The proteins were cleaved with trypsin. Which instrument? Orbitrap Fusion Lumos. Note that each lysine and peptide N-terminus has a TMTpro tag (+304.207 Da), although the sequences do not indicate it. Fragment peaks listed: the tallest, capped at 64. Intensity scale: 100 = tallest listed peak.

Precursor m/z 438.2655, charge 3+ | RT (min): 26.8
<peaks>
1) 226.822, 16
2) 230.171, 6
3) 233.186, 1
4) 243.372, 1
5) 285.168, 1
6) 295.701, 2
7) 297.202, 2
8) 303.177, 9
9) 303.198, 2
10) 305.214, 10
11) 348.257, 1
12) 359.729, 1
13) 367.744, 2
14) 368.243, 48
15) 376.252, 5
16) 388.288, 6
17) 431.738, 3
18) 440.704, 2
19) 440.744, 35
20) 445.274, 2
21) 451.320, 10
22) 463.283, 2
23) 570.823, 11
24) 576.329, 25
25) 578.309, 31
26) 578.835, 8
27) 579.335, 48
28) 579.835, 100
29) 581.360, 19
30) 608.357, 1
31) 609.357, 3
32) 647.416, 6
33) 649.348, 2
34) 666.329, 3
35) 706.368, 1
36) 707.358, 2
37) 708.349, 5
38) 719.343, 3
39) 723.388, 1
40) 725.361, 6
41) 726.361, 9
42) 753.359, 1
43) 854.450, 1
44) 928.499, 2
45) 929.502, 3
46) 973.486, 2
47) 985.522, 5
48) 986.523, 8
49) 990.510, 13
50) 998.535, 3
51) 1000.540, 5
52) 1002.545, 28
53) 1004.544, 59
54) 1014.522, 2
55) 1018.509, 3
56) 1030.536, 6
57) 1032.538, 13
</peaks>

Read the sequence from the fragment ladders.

The neutral mass is 1311.775 Da for the 3+ precursor at m/z 438.2655.

b ladder, starting at 1.007 for a proton, read from the N-terminus:
b1 376.252: +375.245 = A with the terminal +304.21
b2 463.283: +87.031 = S
b3 578.309: +115.026 = D
b4 649.348: +71.039 = A
b5 706.368: +57.020 = G
Step from the final b ion to the whole peptide (MH+ - H2O): 588.40 = a gap that fits K(+304.21) + R (order open)

Sequence with mass gaps: ASDAG[588.40 Da].

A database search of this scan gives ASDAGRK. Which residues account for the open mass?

RK(+304.21) weighs 588.403, for the gap of 588.40.
Peptide mass: 1311.776 Da (calculated).

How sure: 99%
Matched peaks: y2-NH3++ (295.701), tag ion (305.214), a1 (348.257), y4-NH3++ (359.729), y4++ (368.243), b1 (376.252), b6++ (431.738), b2-H2O (445.274), y1 (451.320), b2 (463.283), b3 (578.309), y3-NH3 (647.416), b4 (649.348), b5 (706.368)